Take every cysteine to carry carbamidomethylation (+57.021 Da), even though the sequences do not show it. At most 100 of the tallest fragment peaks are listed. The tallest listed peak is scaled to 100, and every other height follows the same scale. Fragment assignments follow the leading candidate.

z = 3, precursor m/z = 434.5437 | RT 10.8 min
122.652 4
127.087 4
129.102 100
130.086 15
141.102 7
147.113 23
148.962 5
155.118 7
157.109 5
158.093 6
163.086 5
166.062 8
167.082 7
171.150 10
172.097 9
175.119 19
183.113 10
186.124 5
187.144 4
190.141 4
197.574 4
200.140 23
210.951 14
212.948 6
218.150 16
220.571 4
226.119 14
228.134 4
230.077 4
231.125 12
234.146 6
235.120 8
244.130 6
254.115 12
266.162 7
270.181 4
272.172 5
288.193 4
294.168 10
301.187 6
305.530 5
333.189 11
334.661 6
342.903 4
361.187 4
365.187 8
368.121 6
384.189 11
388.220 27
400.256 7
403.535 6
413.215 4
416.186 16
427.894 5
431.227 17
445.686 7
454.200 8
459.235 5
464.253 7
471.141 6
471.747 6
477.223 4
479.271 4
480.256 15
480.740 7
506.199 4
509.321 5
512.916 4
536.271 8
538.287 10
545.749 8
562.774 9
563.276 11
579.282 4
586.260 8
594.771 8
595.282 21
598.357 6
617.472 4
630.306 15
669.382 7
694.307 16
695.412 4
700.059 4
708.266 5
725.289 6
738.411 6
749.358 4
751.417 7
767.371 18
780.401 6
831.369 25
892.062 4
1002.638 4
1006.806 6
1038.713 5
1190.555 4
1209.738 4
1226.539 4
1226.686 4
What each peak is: [(147.113, "y1+ +K"), (218.150, "y2+ +A"), (365.187, "y3+ +M[Oxidation]"), (464.253, "y4+ +V"), (579.282, "y5+ +D"), (694.307, "y6+ +D"), (831.369, "y7+ +H"), (416.186, "y7++"), (594.771, "y10++ +NDK"), (228.134, "b2+ +IN"), (129.102, "y1-H2O+"), (130.086, "y1-NH3+"), (301.187, "y3-CH4SO+"), (400.256, "y4-CH4SO+"), (630.306, "y6-CH4SO+"), (767.371, "y7-CH4SO+"), (384.189, "y7-CH4SO++"), (562.774, "y10-CH4SO++"), (586.260, "y10-NH3++"), (200.140, "a2+"), (563.276, "y10-CH4SO++ isotope")]
Possible sequences:
* INDKHDDVM[Oxidation]AK: 99%
Mods: oxidation on M9
Elemental formula: C53H88N16O20S
Calculated monoisotopic mass: 1300.6082 Da
Precursor error: +0.9 ppm
Explained intensity: 39%
From protein: 26S proteasome non-ATPase regulatory subunit 1 (PSMD1, Q99460)
Location: 717-727
Organism: Homo sapiens
Neutral mass: 1300.609 Da
Stretches of unproven order: D3-K4

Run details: The biological source of the sample is Homo sapiens. Sample conditions: clinical group: histologically normal; time: fetal; material: ovary; extract: basic reversed-phase peptide fractionation; method: basic reversed-phase fractionation, LTQ Orbitrap Elite; fraction: 18. Fragment ions were generated by HCD.